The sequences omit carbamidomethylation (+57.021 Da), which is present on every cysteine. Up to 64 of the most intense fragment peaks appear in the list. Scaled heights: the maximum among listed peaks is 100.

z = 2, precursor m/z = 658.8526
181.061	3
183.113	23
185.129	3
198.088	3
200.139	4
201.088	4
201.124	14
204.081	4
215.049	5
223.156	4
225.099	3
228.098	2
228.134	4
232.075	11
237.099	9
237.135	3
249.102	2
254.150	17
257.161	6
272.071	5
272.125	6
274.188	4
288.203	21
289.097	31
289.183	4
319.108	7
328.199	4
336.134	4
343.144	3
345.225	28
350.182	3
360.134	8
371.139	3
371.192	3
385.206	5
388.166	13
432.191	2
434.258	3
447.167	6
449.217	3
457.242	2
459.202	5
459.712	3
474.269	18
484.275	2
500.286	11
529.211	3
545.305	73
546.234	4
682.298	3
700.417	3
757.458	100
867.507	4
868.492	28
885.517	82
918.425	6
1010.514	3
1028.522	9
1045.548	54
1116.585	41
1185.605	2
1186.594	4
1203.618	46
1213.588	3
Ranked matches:
1) ISACQVIAEAVR [very high]
Molecular formula: C55H97N17O18S
Matched intensity: 85%
Cleavages seen: 9 of 11
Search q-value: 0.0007
Organism: Homo sapiens
Measured neutral mass: 1315.691 Da
Order taken from the database: V6-I7, V11-R12
Peak labels:
181.061	3 (none)
183.113	23 (b2-18)
185.129	3 (internal-IA)
198.088	3 (none)
200.139	4 (internal-QV-28)
201.088	4 (internal-AE)
201.124	14 (b2)
204.081	4 (internal-AC-28)
215.049	5 (none)
223.156	4 (none)
225.099	3 (none)
228.098	2 (none)
228.134	4 (internal-QV)
232.075	11 (internal-AC)
237.099	9 (none)
237.135	3 (none)
249.102	2 (none)
254.150	17 (b3-18)
257.161	6 (y2-17)
272.071	5 (none)
272.125	6 (internal-AEA)
274.188	4 (y2)
288.203	21 (none)
289.097	31 (internal-CQ)
289.183	4 (none)
319.108	7 (internal-SAC)
328.199	4 (y3-17)
336.134	4 (none)
343.144	3 (none)
345.225	28 (y3)
350.182	3 (none)
360.134	8 (internal-ACQ)
371.139	3 (none)
371.192	3 (internal-AEAV)
385.206	5 (internal-IAEA)
388.166	13 (internal-CQV)
432.191	2 (b4)
434.258	3 (y8-18^2)
447.167	6 (internal-SACQ)
449.217	3 (none)
457.242	2 (y4-17)
459.202	5 (internal-ACQV)
459.712	3 (none)
474.269	18 (y4)
484.275	2 (none)
500.286	11 (none)
529.211	3 (none)
545.305	73 (y5)
546.234	4 (none)
682.298	3 (none)
700.417	3 (none)
757.458	100 (y7)
867.507	4 (y8-18)
868.492	28 (y8-17)
885.517	82 (y8)
918.425	6 (none)
1010.514	3 (none)
1028.522	9 (y9-17)
1045.548	54 (y9)
1116.585	41 (y10)
1185.605	2 (y11-18)
1186.594	4 (y11-17)
1203.618	46 (y11)
1213.588	3 (none)

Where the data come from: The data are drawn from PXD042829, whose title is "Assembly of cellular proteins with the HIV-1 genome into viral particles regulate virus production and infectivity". Species sampled: Homo sapiens. Sample conditions: strain: SupT1; material: whole-cell lysate; dataset: whole-cell proteome. The digestion used trypsin. Which instrument? Q Exactive. Processing: isotope clusters collapsed and converted to charge 1; other peaks left as measured.